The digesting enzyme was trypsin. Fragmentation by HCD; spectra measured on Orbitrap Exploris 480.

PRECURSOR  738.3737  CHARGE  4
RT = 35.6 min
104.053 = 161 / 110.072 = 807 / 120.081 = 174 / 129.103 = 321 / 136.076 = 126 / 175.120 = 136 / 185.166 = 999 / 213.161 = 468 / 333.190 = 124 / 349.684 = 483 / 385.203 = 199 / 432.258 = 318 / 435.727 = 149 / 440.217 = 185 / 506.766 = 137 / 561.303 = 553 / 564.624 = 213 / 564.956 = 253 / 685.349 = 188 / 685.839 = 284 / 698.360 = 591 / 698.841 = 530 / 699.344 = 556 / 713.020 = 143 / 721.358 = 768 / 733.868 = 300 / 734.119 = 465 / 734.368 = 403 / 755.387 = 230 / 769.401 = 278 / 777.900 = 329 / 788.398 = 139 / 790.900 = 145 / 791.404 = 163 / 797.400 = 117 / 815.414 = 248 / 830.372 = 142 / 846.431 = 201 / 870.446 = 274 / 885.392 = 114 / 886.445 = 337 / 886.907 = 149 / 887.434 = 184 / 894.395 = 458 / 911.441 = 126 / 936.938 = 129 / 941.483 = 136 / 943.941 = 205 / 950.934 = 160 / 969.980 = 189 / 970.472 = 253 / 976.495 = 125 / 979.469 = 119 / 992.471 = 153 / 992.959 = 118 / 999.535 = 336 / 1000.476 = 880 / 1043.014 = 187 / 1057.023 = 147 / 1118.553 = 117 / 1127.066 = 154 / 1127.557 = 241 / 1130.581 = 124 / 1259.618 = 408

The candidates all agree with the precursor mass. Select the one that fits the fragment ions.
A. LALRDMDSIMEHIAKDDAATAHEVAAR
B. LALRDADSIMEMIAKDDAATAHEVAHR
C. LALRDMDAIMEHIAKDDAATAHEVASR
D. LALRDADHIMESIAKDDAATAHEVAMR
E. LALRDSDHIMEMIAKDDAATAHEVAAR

Candidate C. Ion types: b and y; matched: 2 for A, 2 for B, 29 for C, 1 for D and 1 for E.

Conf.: 99%
Ion assignments: 175.120 -> y1; 333.190 -> y3; 432.258 -> y4; 561.303 -> y5; 698.360 -> y6; 349.684 -> y6(2+); 769.401 -> y7; 385.203 -> y7(2+); 870.446 -> y8; 435.727 -> y8(2+); 941.483 -> y9; 506.766 -> y10(2+); 1127.557 -> y11; 685.839 -> y13(2+); 721.358 -> y14(2+); 777.900 -> y15(2+); 846.431 -> y16(2+); 564.624 -> y16(3+); 815.414 -> b7; 886.445 -> b8; 999.535 -> b9; 1130.581 -> b10; 1259.618 -> b11; 698.841 -> b12(2+); 755.387 -> b13(2+); 790.900 -> b14(2+); 969.980 -> b17(2+); 1127.066 -> b21(2+); 797.400 -> b22(3+); 1118.553 -> b21-17(2+); 733.868 -> parent-18(4+); 734.119 -> parent-17(4+); 104.053 -> immonium M; 110.072 -> immonium H; 564.956 -> y16(3+) 13C; 699.344 -> b12(2+) 13C; 734.368 -> parent-17(4+) 13C; 791.404 -> b14(2+) 13C